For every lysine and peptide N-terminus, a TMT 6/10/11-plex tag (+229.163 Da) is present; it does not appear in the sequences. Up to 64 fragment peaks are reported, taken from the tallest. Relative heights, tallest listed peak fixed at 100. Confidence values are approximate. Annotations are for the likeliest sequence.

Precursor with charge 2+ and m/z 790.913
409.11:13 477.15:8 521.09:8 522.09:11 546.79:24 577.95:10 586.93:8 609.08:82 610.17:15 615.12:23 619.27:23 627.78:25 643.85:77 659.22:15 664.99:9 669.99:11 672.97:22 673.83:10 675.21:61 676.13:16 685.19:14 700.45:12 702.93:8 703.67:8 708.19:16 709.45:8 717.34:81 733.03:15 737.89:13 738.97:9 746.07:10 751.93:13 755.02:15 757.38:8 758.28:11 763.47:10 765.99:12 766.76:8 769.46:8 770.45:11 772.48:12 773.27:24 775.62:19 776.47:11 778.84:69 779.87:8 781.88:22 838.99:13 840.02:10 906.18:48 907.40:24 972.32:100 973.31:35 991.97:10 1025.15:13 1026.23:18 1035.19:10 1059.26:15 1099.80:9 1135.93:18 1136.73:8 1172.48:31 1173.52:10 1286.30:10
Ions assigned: 409.11 -> y4+ | 522.09 -> y5+ | 609.08 -> y6+ | 708.19 -> y7+ | 906.18 -> y9+ | 675.21 -> b4+ | 972.32 -> b7+ | 1172.48 -> b9+ | 781.88 -> precursor-H2O++ | 610.17 -> y6+ M+1 | 676.13 -> b4+ M+1 | 973.31 -> b7+ M+1 | 1173.52 -> b9+ M+1
Top candidate: MSVQPTVSLGGFE 0.99
Calculated monoisotopic mass: 1579.8119 Da | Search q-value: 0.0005 | Organism: Homo sapiens | Order taken from the database: M1-Q4, P5-T6, G10-E13

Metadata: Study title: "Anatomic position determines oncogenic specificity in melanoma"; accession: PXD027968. Sample source (organism): Homo sapiens. Experimental condition: strain: WM3918; material: melanoma cells; genotype: CRKL overexpression; extract: anti-V5 immunoprecipitation; multiplexed groups: V5-tagged CRKL bait (6 replicates) and untagged CRKL control (5 replicates). Protease for the digest: trypsin. These are CID spectra acquired on Orbitrap Fusion Lumos. Low-resolution MS/MS; allow 0.5 m/z on fragment masses.